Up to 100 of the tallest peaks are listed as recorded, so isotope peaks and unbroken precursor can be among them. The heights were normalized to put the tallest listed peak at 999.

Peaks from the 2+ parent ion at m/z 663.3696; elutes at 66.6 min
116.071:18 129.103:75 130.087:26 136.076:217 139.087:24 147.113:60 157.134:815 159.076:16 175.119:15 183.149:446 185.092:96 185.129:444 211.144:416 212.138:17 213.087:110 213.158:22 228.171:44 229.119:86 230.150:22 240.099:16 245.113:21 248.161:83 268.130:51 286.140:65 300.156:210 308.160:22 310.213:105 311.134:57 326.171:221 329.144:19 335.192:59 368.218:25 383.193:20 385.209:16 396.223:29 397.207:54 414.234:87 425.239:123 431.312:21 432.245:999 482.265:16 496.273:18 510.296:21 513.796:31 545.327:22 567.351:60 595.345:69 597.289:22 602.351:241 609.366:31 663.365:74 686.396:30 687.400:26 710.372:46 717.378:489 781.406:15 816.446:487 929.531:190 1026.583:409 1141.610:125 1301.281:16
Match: ALDPLVDGIPSTK (prob. 99%)
Modifications: none
Calculated mass: 1324.7238 Da
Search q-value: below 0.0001
Source protein: Imidazoleglycerol-phosphate dehydratase (hisB, A0A2T7WX51)
Location: 189-201
Observed mass: 1324.725 Da
Residues the ladder does not order: A1-L2
Marked peaks: 129.103 y1-H2O+; 130.087 y1-NH3+; 147.113 y1+; 157.134 a2+; 183.149 PL-CO internal; 185.092 PS internal; 185.129 b2+; 211.144 PL internal; 213.087 DP internal; 213.158 LV internal; 229.119 LD internal; 230.150 y2-H2O+; 248.161 y2+; 286.140 DGI internal; 300.156 b3+; 310.213 PLV internal; 326.171 LDP internal; 335.192 y3+; 383.193 DGIP internal; 385.209 LVDG internal; 397.207 b4+; 414.234 y4-H2O+; 425.239 DPLV internal; 432.245 y4+; 482.265 PLVDG internal; 510.296 b5+; 513.796 y10++; 545.327 y5+; 595.345 PLVDGI internal; 602.351 y6+; 609.366 b6+; 663.365 prec++; 717.378 y7+; 781.406 b8+; 816.446 y8+; 929.531 y9+; 1026.583 y10+; 1141.610 y11+

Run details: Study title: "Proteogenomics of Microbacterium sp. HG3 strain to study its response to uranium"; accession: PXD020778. The sample is from Microbacterium sp. Conditions of this sample: strain: HG3. Cleavage enzyme: trypsin. Instrument | Q Exactive HF.